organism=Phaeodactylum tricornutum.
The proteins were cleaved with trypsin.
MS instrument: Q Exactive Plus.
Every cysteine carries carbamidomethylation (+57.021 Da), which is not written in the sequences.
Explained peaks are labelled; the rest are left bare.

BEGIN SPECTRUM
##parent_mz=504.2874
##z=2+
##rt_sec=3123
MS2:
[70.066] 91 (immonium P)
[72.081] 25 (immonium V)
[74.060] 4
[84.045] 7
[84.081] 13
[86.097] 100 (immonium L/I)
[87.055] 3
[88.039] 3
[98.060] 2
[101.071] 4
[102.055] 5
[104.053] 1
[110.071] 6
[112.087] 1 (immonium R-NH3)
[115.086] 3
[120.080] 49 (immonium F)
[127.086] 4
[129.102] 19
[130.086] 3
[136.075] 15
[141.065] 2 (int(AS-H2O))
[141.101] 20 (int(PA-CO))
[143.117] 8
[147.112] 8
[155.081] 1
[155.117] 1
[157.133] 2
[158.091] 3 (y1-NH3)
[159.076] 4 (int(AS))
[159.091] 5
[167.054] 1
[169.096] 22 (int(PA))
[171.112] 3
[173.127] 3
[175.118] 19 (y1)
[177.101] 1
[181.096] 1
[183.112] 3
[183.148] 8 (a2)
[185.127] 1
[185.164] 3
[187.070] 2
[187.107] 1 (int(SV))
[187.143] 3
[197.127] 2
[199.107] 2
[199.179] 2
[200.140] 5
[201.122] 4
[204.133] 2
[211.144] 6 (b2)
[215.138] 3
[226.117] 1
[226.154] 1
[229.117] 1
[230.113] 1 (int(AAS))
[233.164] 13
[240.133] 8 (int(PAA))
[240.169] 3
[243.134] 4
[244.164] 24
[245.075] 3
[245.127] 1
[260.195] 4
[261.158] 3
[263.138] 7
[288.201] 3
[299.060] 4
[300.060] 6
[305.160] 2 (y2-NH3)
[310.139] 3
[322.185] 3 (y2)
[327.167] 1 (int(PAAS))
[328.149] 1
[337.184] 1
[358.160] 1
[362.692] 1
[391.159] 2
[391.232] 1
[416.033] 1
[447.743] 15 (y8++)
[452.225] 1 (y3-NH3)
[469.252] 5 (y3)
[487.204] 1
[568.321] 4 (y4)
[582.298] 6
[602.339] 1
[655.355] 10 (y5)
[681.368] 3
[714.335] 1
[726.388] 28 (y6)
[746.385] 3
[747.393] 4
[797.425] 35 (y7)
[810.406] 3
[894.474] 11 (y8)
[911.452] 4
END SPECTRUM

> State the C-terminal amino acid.
R, arginine.

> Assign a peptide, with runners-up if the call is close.
IPAASVFFR
Conf.: confident

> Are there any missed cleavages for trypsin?
Missed sites: 0.

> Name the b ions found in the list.
b2.